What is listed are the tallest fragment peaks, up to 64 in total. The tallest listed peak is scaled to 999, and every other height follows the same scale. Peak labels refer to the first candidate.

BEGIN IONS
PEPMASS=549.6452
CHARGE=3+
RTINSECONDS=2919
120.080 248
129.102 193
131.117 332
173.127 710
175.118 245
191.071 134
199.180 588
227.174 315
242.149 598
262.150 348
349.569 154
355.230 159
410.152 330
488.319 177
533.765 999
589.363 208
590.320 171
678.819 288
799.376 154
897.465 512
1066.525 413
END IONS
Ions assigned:
533.77  y9++
242.15  b2
199.18  int. II-CO
1066.53  y9
262.15  y2
227.17  int. II
175.12  y1
355.23  b3
Leading candidate: LQIILPNDHILDSR
Match probability: 90%
Monoisotopic mass: 1645.9152 Da
Precursor mass error: -0.8 ppm
Share of listed intensity explained: 50%
Taxon: Caenorhabditis elegans
Residues the ladder does not order: L1-Q2, P6-D12

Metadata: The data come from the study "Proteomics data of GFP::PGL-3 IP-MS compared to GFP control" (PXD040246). The sample is from Caenorhabditis elegans. Experimental condition: material: embryos; treatment: heat stress (26 °C); extract: GFP-Trap immunoprecipitation. Protease used: trypsin. Acquisition details: instrument Orbitrap Exploris 480, fragmentation HCD.